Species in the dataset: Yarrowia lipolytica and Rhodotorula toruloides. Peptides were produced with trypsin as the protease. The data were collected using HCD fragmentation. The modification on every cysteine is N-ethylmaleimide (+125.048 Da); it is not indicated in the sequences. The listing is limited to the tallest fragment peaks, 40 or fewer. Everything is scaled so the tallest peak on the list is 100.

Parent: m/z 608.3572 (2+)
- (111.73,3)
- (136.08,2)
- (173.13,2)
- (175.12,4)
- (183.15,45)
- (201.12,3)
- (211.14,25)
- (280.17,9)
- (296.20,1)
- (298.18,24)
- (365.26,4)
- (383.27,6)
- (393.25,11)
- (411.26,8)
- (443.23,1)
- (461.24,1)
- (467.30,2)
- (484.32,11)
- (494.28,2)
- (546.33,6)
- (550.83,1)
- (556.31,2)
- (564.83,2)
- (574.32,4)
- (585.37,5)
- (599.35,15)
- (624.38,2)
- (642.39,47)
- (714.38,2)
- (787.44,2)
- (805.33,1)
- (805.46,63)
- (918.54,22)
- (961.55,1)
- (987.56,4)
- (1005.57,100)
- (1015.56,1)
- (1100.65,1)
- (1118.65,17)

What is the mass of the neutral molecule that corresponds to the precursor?
1214.700 Da, i.e. (m/z − 1.00728) × 2.

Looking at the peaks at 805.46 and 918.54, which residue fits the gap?
The observed gap, 113.08, agrees with the residue mass of leucine or isoleucine (L/I), 113.08.

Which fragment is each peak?
175.12 [y1] | 484.32 [y4] | 585.37 [y5] | 642.39 [y6] | 805.46 [y7] | 918.54 [y8] | 1005.57 [y9] | 1118.65 [y10] | 211.14 [b2] | 298.18 [b3] | 411.26 [b4] | 574.32 [b5] | 467.30 [y4-NH3] | 624.38 [y6-H2O] | 787.44 [y7-H2O] | 987.56 [y9-H2O] | 494.28 [y9-H2O^2+] | 1100.65 [y10-H2O] | 550.83 [y10-H2O^2+] | 280.17 [b3-H2O] | 393.25 [b4-H2O] | 556.31 [b5-H2O] | 714.38 [b7-H2O] | 183.15 [a2] | 383.27 [a4] | 546.33 [a5] | 599.35 [prec-H2O^2+] | 173.13 [LS-CO internal] | 201.12 [LS internal] | 136.08 [Imm-Y]

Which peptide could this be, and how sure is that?
PLSLYGTPVLR
P(correct): 0.99

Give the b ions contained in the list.
b2, b3, b4 and b5.

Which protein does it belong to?
RHTO0S22e00452g1_1 (RHTO0S_22e00452g, A0A061BHV9, Rhodotorula toruloides), residues 35 to 45 (shared; other genes: 2).